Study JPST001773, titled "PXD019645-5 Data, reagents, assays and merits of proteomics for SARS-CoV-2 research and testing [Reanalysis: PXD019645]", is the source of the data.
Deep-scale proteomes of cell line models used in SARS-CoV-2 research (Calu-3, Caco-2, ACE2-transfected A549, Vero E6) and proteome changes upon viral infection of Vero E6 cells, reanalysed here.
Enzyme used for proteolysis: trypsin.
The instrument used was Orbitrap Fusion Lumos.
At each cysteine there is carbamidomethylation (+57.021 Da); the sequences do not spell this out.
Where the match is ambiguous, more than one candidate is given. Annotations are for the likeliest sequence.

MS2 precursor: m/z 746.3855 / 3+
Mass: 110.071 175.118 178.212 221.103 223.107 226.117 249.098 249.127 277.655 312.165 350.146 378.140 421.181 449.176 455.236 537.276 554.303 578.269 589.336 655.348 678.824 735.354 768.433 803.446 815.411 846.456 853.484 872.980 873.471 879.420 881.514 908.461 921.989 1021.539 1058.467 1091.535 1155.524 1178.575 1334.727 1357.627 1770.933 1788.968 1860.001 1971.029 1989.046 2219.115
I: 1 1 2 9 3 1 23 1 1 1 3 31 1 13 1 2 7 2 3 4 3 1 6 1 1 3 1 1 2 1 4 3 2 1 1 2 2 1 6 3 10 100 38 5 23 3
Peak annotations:
immonium H: 110.071
y1: 175.118
a2: 221.103
PQ internal: 226.117
b2: 249.098
y5^2: 277.655
y3-NH3: 312.165
a3: 350.146
b3: 378.140
a4: 421.181
b4: 449.176
PSNR internal: 455.236
y5-NH3: 537.276
y5: 554.303
y6: 655.348
b12^2: 678.824
b13^2: 735.354
y7: 768.433
y15^2: 846.456
y8: 881.514
y17-NH3^2: 921.989
y12: 1334.727
y16-H2O: 1770.933
y16: 1788.968
y17: 1860.001
y18-H2O: 1971.029
y18: 1989.046
Peptide call: [-17.0265]-QHEAPSNRPLNELLTPQGPR
Chance of being right: 0.99
Mods: cyclisation to pyroglutamate on the N-terminus
Molecular formula: C96H153N31O31
Calculated mass: 2236.1349 Da
Mass error: -0.1 ppm
Bonds covered: 10 of 19
Order not fixed by the main ion series: Q1-H2, S6-R8, P9-E12, P16-P19